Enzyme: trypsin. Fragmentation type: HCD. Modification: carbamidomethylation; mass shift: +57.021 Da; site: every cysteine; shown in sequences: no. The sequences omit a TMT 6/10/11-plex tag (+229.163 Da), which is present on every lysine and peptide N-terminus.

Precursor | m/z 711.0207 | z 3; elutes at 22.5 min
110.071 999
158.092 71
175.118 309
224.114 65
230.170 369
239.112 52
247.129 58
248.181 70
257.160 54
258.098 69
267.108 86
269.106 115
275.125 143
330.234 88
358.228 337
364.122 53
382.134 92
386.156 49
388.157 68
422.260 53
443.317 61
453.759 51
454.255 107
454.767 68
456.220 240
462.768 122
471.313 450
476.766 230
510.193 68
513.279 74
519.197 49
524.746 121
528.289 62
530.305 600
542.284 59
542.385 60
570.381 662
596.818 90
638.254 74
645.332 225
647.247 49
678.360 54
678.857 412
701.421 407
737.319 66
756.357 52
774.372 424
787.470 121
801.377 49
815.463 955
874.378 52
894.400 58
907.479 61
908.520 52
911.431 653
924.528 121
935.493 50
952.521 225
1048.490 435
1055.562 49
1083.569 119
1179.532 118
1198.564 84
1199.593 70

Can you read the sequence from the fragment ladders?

Given a precursor m/z of 711.0207 and a charge of 3+, the neutral mass equals 2130.040 Da.

The y-ion series, read from the C-terminus, with a start of 19.018 (water plus a proton):
y1 175.118: +156.100 = R
y ion 530.305: +355.187 = a gap, not read here
y ion 645.332: +115.027 = D
y ion 774.372: +129.040 = E
y ion 911.431: +137.059 = H
y ion 1048.490: +137.059 = H
y ion 1179.532: +131.042 = M
Final y -> MH+: 951.52 = a gap, not read here

b series read N-terminus first; origin at a proton (1.007):
b1 358.228: +357.221 = Q with the terminal +229.16
b2 471.313: +113.085 = L/I
b3 570.381: +99.068 = V
b4 701.421: +131.040 = M
b5 815.463: +114.042 = N
b6 952.521: +137.058 = H
b7 1083.569: +131.048 = M

Combined: QLVMNHMHHED[gap 355.187]R. These steps give only the mass of each gap. L is written for L/I.

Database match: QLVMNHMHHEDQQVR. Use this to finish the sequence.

- QQV: calculated 355.186, observed 355.187
Calculated mass 2130.041 Da; observed 2130.040 Da.

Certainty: secure, 99%
Peak identities:
175.118	y1
530.305	y4
645.332	y5
774.372	y6
911.431	y7
456.220	y7^2
1048.490	y8
524.746	y8^2
1179.532	y9
358.228	b1
471.313	b2
570.381	b3
701.421	b4
815.463	b5
952.521	b6
476.766	b6^2
1083.569	b7
542.284	b7^2
801.377	b11^2
158.092	y1-NH3
257.160	y2-NH3
513.279	y4-NH3
756.357	y6-H2O
894.400	y7-NH3
935.493	b6-NH3
330.234	a1
443.317	a2
542.385	a3
787.470	a5
924.528	a6
1055.562	a7
239.112	int. HE-CO
247.129	int. HH-CO
267.108	int. HE
269.106	int. HM
275.125	int. HH
364.122	int. HED-H2O
382.134	int. HED
510.193	int. HEDQ
519.197	int. HHED
110.071	immonium H
230.170	tag ion